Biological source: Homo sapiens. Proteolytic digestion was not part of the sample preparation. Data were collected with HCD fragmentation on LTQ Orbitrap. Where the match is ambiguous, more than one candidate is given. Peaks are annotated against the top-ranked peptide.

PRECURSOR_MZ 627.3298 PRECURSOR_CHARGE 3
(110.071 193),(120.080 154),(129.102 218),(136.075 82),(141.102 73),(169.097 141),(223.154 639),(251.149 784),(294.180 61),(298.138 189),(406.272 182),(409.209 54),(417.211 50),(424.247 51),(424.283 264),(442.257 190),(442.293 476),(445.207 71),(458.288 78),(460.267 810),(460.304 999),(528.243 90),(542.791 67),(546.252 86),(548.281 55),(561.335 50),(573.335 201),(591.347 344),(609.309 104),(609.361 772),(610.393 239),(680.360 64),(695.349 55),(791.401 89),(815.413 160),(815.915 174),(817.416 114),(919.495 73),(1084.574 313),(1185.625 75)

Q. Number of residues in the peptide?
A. Peptide length = 17 residues.

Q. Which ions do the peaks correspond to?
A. 294.180 y_2+ +KF, 409.209 y_3+ +D, 680.360 y_6+ +ASL, 817.416 y_7+ +H, 1084.574 y_10+ +PAV, 542.791 y_10++, 1185.625 y_11+ +T, 815.413 y_15++, 251.149 b_2+ +HL, 548.281 b_5+ +PAE, 695.349 b_6+ +F, 223.154 a_2+, 298.138 int(PAE), 417.211 int(FTPA), 445.207 int(PAEF), 546.252 int(PAEFT), 110.071 imm(H), 120.080 imm(F), 815.915 y_15++ isotope

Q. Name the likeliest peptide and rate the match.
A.
#1 HLPAEFTPAVHASLDKF	0.99

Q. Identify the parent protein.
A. Hemoglobin subunit alpha (HBA1, P69905), residues 113 to 129.